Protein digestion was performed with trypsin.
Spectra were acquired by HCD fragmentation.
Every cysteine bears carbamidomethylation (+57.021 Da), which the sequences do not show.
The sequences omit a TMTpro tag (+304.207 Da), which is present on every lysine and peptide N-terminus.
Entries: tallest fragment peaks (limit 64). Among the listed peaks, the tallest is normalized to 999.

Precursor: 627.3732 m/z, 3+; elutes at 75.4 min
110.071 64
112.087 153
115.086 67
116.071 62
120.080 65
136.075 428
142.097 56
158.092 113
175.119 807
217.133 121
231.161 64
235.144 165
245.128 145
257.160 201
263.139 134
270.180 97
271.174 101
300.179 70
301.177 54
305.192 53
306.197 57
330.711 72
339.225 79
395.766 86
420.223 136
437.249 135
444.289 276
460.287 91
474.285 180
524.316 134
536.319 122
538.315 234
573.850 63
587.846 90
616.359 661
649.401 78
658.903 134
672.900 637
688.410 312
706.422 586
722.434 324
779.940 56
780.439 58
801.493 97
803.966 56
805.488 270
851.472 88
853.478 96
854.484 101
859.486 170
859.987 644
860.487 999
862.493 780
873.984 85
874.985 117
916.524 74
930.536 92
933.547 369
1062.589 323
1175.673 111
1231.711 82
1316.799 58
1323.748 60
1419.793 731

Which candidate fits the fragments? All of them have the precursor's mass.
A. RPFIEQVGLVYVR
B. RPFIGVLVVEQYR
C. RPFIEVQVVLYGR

The answer is A, RPFIEQVGLVYVR.

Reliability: very high, 99%
Assigned peaks: 112.087 Imm-R-NH3 | 120.080 Imm-F | 136.075 Imm-Y | 158.092 y1-NH3 | 175.119 y1 | 217.133 PF-CO internal | 231.161 b1 2+ | 235.144 VY-CO internal | 245.128 PF internal | 257.160 y2-NH3 | 263.139 VY internal | 270.180 VGL internal | 271.174 b2-NH3 2+ | 420.223 y3-NH3 | 437.249 y3 | 474.285 b5 2+ | 536.319 y4 | 538.315 b6 2+ | 587.846 b7 2+ | 616.359 b8 2+ | 649.401 y5 | 672.900 b9 2+ | 688.410 b3-NH3 | 706.422 y6 | 722.434 b10 2+ | 801.493 b4-NH3 | 803.966 b11 2+ | 805.488 y7 | 916.524 y8-NH3 | 930.536 b5-NH3 | 933.547 y8 | 1062.589 y9 | 1175.673 y10 | 1231.711 b8 | 1419.793 y12